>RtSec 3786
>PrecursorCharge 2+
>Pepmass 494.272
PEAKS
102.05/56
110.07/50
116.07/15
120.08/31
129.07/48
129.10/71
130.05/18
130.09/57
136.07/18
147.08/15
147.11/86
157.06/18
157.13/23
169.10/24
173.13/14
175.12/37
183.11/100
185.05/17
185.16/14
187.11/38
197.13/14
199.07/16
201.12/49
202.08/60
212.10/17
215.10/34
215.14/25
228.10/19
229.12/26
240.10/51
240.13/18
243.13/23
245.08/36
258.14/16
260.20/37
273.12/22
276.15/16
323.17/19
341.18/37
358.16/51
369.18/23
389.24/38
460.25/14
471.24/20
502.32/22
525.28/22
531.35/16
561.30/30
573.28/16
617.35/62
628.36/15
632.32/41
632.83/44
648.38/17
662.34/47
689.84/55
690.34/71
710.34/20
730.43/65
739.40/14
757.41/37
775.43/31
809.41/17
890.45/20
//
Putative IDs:
- EQLDEIIK (confidence 0.99)
Modifications: none
Formula: C43H74N10O16
Matched intensity: 29%
Backbone bonds with an ion: 5 of 7
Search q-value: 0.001
Species: Blautia producta
Residues whose order the peaks leave open: E1-Q2, E5-I6
Explained peaks:
a1+	102.05
y1-H2O+	129.10
y1-NH3+	130.09
y1+	147.11
b2-H2O+	240.10
y2+	260.20
internal LDE	358.16
internal LDEI	471.24
y4+	502.32
y5+	617.35
b6-H2O+	710.34
y6+	730.43

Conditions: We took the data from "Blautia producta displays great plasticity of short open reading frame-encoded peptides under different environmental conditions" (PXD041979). The sample was prepared from Blautia producta ATCC 27340 = DSM 2950. Experimental condition: strain: DSM 2950; genome: CP039126; material: cells; time: exponential phase; medium: YCFA; extract: low-molecular-weight fraction, basic depletion (ACN/TEAB). Protease used: trypsin. Which fragmentation method? HCD.